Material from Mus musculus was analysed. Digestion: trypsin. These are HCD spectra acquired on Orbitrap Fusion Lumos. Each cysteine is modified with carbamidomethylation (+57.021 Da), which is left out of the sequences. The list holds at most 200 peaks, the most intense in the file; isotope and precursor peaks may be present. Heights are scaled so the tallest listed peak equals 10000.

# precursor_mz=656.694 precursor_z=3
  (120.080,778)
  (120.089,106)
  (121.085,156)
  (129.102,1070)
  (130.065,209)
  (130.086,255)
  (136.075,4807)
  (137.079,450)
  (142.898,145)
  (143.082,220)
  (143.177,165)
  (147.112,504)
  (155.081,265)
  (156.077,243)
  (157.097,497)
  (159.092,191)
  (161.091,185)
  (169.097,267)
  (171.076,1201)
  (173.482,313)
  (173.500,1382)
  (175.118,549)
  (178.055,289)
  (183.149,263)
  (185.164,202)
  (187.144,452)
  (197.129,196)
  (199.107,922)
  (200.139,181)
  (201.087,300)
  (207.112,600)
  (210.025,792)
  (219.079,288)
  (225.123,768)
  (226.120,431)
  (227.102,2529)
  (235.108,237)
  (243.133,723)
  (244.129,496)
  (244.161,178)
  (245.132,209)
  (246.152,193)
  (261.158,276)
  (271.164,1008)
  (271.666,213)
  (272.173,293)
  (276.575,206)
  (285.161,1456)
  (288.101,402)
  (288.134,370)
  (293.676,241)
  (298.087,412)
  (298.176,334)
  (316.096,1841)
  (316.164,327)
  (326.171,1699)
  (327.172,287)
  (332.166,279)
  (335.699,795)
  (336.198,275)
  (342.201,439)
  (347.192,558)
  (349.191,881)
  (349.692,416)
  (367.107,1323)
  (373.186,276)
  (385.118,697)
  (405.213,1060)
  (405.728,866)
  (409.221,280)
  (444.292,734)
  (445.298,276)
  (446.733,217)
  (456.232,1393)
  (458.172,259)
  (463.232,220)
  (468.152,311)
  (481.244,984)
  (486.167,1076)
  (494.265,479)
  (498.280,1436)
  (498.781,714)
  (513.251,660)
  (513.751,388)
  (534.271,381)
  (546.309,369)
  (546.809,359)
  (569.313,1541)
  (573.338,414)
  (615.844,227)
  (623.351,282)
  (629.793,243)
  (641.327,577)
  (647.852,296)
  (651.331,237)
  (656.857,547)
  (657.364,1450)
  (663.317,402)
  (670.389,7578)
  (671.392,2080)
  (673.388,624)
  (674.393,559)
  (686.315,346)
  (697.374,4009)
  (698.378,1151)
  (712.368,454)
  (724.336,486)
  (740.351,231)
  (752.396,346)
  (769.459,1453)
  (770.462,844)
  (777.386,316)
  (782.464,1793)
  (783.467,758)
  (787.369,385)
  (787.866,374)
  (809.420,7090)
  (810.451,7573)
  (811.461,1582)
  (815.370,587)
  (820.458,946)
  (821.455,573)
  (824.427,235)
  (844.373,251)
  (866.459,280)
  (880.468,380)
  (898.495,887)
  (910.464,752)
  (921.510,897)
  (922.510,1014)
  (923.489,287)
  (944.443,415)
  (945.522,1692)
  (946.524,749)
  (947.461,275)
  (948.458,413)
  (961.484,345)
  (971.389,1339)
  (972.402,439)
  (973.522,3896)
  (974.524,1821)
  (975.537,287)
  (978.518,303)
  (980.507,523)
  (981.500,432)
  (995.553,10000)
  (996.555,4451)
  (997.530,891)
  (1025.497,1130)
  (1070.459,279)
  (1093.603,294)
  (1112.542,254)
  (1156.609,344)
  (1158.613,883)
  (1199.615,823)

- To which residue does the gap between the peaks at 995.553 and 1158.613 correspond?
  The spacing comes out at 163.060. That corresponds to tyrosine (Y), residue mass 163.063.

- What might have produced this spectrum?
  {"RGQNIQLYPEVPEVLGR": "very strong, 99%"}

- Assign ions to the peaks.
  136.075 Y immonium, 137.079 Y immonium isotope, 175.118 y1, 197.129 internal-VP, 199.107 internal-PE-CO, 227.102 internal-PE, 285.161 b5++, 326.171 internal-PEV, 327.172 internal-PEV isotope, 335.699 y6++, 336.198 y6++ isotope, 342.201 internal-EVL, 349.191 b6++, 349.692 b6++ isotope, 405.213 internal-QLY, 405.728 b7++, 444.292 y4, 445.298 y4 isotope, 456.232 b4, 498.280 y9++, 498.781 y9++ isotope, 569.313 b5, 573.338 y5, 641.327 b11-NH3++, 651.331 internal-PEVPEV, 670.389 y6, 671.392 y6 isotope, 697.374 b6, 698.378 b6 isotope, 769.459 y7, 770.462 y7 isotope, 782.464 a7, 783.467 a7 isotope, 810.451 b7, 811.461 b7 isotope, 898.495 y8, 945.522 a8, 946.524 a8 isotope, 973.522 b8, 974.524 b8 isotope, 978.518 y9-NH3, 995.553 y9, 996.555 y9 isotope, 1158.613 y10, 1199.615 b10